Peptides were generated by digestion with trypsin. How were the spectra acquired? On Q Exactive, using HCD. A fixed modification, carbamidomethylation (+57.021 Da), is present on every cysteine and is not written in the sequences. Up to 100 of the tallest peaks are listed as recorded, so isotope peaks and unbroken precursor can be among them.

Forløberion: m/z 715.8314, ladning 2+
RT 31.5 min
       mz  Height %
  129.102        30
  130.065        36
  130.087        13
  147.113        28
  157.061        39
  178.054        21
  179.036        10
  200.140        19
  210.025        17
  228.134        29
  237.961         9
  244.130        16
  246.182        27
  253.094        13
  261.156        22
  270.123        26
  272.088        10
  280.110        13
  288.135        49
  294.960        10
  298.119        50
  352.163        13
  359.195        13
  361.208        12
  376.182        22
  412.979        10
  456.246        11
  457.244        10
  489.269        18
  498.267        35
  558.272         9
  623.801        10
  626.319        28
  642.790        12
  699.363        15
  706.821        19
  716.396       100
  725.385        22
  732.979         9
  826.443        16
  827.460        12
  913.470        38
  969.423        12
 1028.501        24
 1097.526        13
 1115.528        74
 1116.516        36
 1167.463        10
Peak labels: {"129.102": "y1-H2O", "130.087": "y1-NH3", "147.113": "y1", "200.140": "internal VQ-CO", "228.134": "internal VQ", "246.182": "y2", "253.094": "internal HD", "288.135": "a2", "298.119": "b2-H2O", "352.163": "internal HDV", "361.208": "y3", "457.244": "y8²⁺", "498.267": "y4", "558.272": "y10²⁺", "626.319": "y5", "642.790": "b11²⁺", "706.821": "parent-H2O²⁺", "725.385": "y6", "826.443": "y7", "913.470": "y8", "1028.501": "y9", "1097.526": "y10-H2O", "1115.528": "y10", "1167.463": "b10-H2O"}
Best hit: EWSDSTVQHDVK
ID confidence: high
Modified residues: none
Precursor mass error: +0.6 ppm
Matched intensity: 55%
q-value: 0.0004